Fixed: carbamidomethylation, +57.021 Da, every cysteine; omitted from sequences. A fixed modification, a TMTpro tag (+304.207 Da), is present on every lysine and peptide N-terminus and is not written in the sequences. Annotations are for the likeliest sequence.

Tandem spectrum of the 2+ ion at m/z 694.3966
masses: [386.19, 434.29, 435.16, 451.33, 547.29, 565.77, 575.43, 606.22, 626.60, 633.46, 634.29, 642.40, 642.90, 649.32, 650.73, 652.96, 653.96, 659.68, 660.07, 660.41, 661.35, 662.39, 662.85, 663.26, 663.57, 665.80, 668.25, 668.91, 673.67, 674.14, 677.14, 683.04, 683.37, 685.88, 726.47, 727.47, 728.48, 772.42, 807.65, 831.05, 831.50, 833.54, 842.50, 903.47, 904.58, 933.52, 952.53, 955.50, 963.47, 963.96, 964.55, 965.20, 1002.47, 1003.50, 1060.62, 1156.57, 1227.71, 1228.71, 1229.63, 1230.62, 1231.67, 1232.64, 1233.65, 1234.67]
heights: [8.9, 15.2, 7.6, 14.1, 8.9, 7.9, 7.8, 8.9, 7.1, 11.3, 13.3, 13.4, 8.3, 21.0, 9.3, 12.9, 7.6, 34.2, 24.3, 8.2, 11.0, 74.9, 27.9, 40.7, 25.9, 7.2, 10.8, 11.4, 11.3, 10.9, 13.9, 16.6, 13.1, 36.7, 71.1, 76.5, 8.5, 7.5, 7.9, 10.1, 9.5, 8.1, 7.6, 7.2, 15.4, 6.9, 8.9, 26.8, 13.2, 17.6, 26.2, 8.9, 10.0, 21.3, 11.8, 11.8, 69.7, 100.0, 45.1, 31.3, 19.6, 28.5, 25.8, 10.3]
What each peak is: 386.19 -> y4, 434.29 -> b1, 547.29 -> b2, 634.29 -> a3, 662.39 -> b3, 685.88 -> prec-H2O(2+), 726.47 -> y8, 903.47 -> b6, 1002.47 -> b7, 1156.57 -> b9
Likeliest peptide: ELDLGAVGPGR - fairly confident
Mods: only the fixed ones
Formula: C54[13C]7H103N15[15N]2O19
Theoretical neutral mass: 1386.7792 Da
Precursor mass error: -0.4 ppm
Backbone bonds with an ion: 6 of 10
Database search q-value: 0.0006
From protein: Htaa domain-containing protein (KY5_2268c, A0A291Q6Z4)
Position in protein: 154-164
Residues whose order the peaks leave open: L4-A6, G8-P9, G10-R11

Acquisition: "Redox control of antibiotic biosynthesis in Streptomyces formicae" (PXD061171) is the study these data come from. The sample under study is from Streptomyces formicae. Conditions of this sample: material: whole-cell biomass; medium: SFM agar; time: 5 days growth. The proteins had been digested by trypsin. MS2 spectra: CID, acquired on Orbitrap Eclipse. The fragment scans are low resolution (about ±0.5 m/z).